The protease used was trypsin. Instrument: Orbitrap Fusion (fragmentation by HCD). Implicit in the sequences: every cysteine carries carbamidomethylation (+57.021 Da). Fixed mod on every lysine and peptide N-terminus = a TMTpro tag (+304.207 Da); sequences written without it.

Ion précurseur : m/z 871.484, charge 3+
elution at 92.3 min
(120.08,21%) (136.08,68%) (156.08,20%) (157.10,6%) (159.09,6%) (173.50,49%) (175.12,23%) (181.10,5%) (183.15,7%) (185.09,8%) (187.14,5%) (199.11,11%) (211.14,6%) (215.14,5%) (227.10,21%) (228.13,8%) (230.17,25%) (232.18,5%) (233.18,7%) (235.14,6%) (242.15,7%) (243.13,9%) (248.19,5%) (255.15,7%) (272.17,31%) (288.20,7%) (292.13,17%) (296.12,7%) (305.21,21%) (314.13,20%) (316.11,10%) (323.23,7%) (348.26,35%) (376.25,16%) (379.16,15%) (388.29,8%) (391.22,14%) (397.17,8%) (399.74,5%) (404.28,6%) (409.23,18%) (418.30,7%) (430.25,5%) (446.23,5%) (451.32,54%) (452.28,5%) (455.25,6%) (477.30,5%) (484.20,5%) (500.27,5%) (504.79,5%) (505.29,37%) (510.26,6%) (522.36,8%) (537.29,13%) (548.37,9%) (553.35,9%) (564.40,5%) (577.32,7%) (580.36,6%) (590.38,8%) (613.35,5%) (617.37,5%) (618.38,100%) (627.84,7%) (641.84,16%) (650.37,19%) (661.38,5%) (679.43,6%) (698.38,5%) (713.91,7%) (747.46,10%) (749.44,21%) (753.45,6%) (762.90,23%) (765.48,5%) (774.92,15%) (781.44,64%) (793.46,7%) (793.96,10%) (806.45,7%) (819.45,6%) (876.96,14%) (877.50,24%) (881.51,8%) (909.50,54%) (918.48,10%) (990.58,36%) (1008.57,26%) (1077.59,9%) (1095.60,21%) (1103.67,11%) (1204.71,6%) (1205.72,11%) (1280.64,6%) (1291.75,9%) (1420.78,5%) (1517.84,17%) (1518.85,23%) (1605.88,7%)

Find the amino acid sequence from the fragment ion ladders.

Precursor: m/z 871.484; charge: 3+; neutral mass: 2611.430 Da.

Take water plus a proton (19.018) as the start and read the y series from the C-terminus:
y1 175.12: +156.10 = R
y2 272.17: +97.05 = P
y3 409.23: +137.06 = H
y4 537.29: +128.06 = Q
y5 650.37: +113.08 = L/I
y6 749.44: +99.07 = V
y7 877.50: +128.06 = Q
y8 990.58: +113.08 = L/I
y9 1103.67: +113.09 = L/I
y10 1204.71: +101.04 = T
y11 1291.75: +87.04 = S
y12 1420.78: +129.03 = E
y13 1517.84: +97.06 = P
What remains between the final y ion and the whole peptide (MH+)? 1094.60 = an unresolved gap

In the b series, reading runs from the N-terminus and begins at a proton (1.007):
b1 376.25: +375.24 = A with the terminal +304.21
b2 505.29: +129.04 = E
b3 618.38: +113.09 = L/I
b4 781.44: +163.06 = Y
b5 909.50: +128.06 = Q
b6 1008.57: +99.07 = V
b7 1095.60: +87.03 = S

Matched to AELYQVSPESTLLQVLQHPR, 2611.429 Da calc. Note that the steps do not separate L from I.

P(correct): 0.99
Peak identities:
Imm-Y: 136.08
internal-SP-CO: 157.10
y1: 175.12
internal-SP: 185.09
internal-TL-CO: 187.14
internal-PE-CO: 199.11
internal-TL: 215.14
internal-PE: 227.10
internal-QV: 228.13
internal-LQ: 242.15
internal-EL: 243.13
y2-NH3: 255.15
y2: 272.17
internal-YQ: 292.13
internal-SPE-H2O: 296.12
tag ion: 305.21
internal-SPE: 314.13
a1: 348.26
b1: 376.25
y3: 409.23
a2: 477.30
b2: 505.29
y4: 537.29
a3: 590.38
b3: 618.38
y5: 650.37
y6: 749.44
a4: 753.45
b4: 781.44
y7: 877.50
a5: 881.51
b5: 909.50
y8: 990.58
b6: 1008.57
b7-H2O: 1077.59
b7: 1095.60
y9: 1103.67
y10: 1204.71
y11: 1291.75
y12: 1420.78
y13: 1517.84
y13 isotope: 1518.85